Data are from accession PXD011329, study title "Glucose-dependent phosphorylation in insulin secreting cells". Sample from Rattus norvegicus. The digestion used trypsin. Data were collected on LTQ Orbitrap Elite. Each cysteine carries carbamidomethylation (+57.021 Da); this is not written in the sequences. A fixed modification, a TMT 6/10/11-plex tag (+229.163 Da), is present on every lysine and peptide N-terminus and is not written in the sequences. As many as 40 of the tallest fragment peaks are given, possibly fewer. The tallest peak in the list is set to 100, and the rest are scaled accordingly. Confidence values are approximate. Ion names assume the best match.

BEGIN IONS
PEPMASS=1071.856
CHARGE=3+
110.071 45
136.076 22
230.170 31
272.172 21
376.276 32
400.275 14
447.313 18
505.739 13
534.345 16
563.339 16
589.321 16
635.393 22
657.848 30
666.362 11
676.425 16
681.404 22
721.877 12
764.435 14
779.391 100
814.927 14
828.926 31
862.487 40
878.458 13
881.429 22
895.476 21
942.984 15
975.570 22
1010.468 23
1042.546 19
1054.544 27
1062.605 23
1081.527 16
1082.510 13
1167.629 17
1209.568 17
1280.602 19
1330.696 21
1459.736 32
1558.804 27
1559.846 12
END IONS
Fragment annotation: y1 = 376.276, y2 = 447.313, y3 = 534.345, y4 = 635.393, y5 = 764.435, y6 = 895.476, y7 = 1042.546, b3 = 589.321, b5 = 881.429, b6 = 1010.468, b8 = 1209.568, b9 = 1280.602, y6-NH3 = 878.458, imm Y = 136.076, cleaved tag = 230.170
First choice: MVEYEEAQAYADDNSLLFMETSAK
Confidence: 99%
PTMs: only the fixed ones
Chemical formula: C135[13C]8H219N29[15N]2O48S2
Calculated mass: 3212.5299 Da
Backbone bonds with an ion: 12 of 23
Source protein: small monomeric GTPase (Rab5b, F7F3T1)
Location: 142-165